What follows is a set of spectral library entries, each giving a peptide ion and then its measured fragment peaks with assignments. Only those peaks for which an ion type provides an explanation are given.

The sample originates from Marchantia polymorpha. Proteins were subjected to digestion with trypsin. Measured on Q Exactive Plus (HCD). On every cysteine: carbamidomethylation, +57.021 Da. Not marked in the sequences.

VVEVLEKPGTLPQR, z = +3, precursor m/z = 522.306
- 102.055:9 immonium E
- 158.093:2 y1-NH3
- 171.149:83 a2
- 175.119:9 y1
- 185.165:3 VL-CO internal
- 199.144:34 b2
- 200.619:2 y3^2
- 201.123:14 VE-CO internal
- 211.108:2 VE-H2O internal
- 213.160:5 VL internal
- 215.139:3 TL internal
- 229.118:21 VE internal
- 240.134:25 EK-H2O internal
- 243.133:10 LE internal
- 258.144:6 EK internal
- 324.191:7 EVL-H2O internal
- 328.186:13 b3
- 342.203:8 EVL internal
- 371.228:3 LEK internal
- 383.203:3 y3-NH3
- 384.721:7 y7^2
- 400.229:12 y3
- 439.766:2 y8-H2O^2
- 441.272:2 VEVL internal
- 448.768:17 y8^2
- 471.243:5 EVLE internal
- 504.283:3 y9-H2O^2
- 513.293:7 y9^2
- 569.831:18 y10^2
- 614.358:2 y5
- 619.366:20 y11^2
- 671.385:5 y6
- 674.879:14 y12-H2O^2
- 683.886:38 y12^2
- 733.422:8 y13^2
- 751.414:2 y7-NH3
- 768.434:100 y7
- 896.531:11 y8
- 1025.570:9 y9
- 1138.656:4 y10
How sure: 0.99

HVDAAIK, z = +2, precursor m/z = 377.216
- 110.071:100 immonium H
- 129.102:76 y1-H2O
- 130.086:54 y1-NH3
- 147.113:71 y1
- 187.071:3 DA internal
- 209.139:38 a2
- 237.135:36 b2
- 242.185:5 y2-H2O
- 258.108:14 DAA internal
- 260.197:14 y2
- 286.139:5 VDA internal
- 334.151:7 b3-H2O
- 352.161:10 b3
- 357.175:8 VDAA internal
- 371.190:6 DAAI internal
- 402.271:11 y4
- 423.198:22 b4
- 466.240:16 a5
- 494.235:81 b5
- 517.298:18 y5
- 579.321:9 a6
- 607.318:11 b6
- 616.364:19 y6
How sure: 0.99